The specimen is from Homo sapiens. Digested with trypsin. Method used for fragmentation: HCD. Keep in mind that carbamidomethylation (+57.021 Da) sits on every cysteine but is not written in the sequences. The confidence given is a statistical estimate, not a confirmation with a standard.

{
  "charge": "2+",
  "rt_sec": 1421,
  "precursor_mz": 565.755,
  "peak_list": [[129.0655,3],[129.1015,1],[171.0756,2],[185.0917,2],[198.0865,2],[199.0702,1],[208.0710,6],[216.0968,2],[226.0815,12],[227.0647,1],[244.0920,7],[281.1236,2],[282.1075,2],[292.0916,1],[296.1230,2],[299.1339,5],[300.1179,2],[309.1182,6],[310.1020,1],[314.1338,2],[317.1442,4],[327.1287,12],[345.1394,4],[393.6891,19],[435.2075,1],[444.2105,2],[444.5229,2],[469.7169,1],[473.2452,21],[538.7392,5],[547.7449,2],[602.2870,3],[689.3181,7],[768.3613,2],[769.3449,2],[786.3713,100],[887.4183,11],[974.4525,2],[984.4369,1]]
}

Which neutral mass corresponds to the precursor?
First m/z − 1.00728, then × 2: 1129.495 Da.

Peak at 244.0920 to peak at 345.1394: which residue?
Observed difference: 101.0474. Matching residue: threonine (T). Residue mass: 101.0477.

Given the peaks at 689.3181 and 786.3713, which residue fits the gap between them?
gap=97.0532; residue=proline (P); residue mass=97.0528

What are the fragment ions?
{"129.07": "a1", "185.09": "int PS", "216.10": "a2", "226.08": "b2-H2O", "227.06": "b2-NH3", "244.09": "b2", "296.12": "int PSE-H2O", "299.13": "int PGSG", "314.13": "int PSE", "317.14": "a3", "327.13": "b3-H2O", "345.14": "b3", "393.69": "y8++", "435.21": "y9-H2O++", "444.21": "y9++", "473.25": "y5", "602.29": "y6", "689.32": "y7", "768.36": "y8-H2O", "769.34": "y8-NH3", "786.37": "y8", "887.42": "y9", "974.45": "y10"}

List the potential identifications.
* (ac)-NSTPSEPGSGR 99%

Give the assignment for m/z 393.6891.
The annotation at m/z 393.6891 is y8++, which stands for the last 8 residues (PSEPGSGR), charge 2+.

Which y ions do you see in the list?
y5, y6, y7, y8, y9 and y10.

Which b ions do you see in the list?
b2 and b3.